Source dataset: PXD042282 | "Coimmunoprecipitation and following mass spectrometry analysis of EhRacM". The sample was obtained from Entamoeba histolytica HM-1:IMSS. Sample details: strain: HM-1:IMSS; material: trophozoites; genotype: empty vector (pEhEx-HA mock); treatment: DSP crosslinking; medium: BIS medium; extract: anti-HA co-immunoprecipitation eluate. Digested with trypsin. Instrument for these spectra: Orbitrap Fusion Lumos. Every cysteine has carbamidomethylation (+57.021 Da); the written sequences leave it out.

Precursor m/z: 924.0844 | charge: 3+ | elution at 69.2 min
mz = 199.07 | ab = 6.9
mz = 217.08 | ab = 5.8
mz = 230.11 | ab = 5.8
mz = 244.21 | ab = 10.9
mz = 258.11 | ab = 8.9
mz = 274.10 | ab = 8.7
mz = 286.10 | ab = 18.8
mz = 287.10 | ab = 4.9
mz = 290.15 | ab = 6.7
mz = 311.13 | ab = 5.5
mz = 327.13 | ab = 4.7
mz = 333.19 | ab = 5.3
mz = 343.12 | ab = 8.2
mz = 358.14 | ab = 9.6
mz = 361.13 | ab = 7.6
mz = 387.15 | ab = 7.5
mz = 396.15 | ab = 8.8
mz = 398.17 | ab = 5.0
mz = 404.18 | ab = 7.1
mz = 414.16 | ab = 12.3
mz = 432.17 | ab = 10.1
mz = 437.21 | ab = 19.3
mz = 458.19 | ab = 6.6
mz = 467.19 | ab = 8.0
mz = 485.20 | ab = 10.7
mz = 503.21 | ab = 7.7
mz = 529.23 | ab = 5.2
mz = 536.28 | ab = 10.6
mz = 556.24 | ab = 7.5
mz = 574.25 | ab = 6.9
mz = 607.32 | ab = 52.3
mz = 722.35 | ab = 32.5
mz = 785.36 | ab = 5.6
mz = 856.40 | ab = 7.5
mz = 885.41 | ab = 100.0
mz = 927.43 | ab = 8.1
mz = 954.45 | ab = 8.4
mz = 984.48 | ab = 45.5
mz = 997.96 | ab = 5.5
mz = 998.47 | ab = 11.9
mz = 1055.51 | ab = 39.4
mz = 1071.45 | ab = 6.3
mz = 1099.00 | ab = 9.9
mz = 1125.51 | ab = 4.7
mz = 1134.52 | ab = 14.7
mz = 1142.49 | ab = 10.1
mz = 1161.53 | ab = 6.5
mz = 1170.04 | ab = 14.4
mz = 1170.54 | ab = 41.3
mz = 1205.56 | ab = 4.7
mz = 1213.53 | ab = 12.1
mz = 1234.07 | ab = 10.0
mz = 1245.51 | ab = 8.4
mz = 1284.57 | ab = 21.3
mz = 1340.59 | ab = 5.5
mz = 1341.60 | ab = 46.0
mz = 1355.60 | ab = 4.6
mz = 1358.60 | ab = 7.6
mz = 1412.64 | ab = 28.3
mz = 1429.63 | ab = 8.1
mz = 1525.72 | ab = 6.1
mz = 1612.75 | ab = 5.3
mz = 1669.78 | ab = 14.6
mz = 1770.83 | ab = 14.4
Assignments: 290.15 y2, 437.21 y3, 536.28 y4, 607.32 y5, 722.35 y6, 885.41 y7, 984.48 y8, 1055.51 y9, 1170.54 y10, 1284.57 y11, 1341.60 y12, 1412.64 y13, 1525.72 y14, 1612.75 y15, 1669.78 y16, 1770.83 y17, 954.45 y18^2+, 997.96 y19^2+, 1099.00 y21^2+, 1134.52 y22^2+, 1170.04 y23^2+, 1205.56 y24^2+, 1234.07 y25^2+, 361.13 b4, 432.17 b5, 503.21 b6, 574.25 b7, 1245.51 b14, 1358.60 b15, 1429.63 b16, 1125.51 y22-H2O^2+, 1161.53 y23-NH3^2+, 286.10 b3-H2O, 343.12 b4-H2O, 414.16 b5-H2O, 485.20 b6-H2O, 556.24 b7-H2O, 1340.59 b15-H2O, 404.18 a5, 199.07 internal SE-H2O, 217.08 internal SE, 258.11 internal EGA, 274.10 internal SEG, 287.10 internal GND, 358.14 internal AGND, 998.47 y19^2+ M+1
Suggested sequence: SSEGAAAAMSHTGSLAGNDAVYDAVFDR
Certainty: 98%
Molecular formula: C115H176N34O44S | Precursor mass error: +0.5 ppm | Intensity explained: 85% | Backbone bonds with an ion: 23 of 27 | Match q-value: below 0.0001 | From protein: Acetyl-CoA synthetase, putative (EHI_178960, C4LUV9) | Location: 242-269 | Organism: Entamoeba histolytica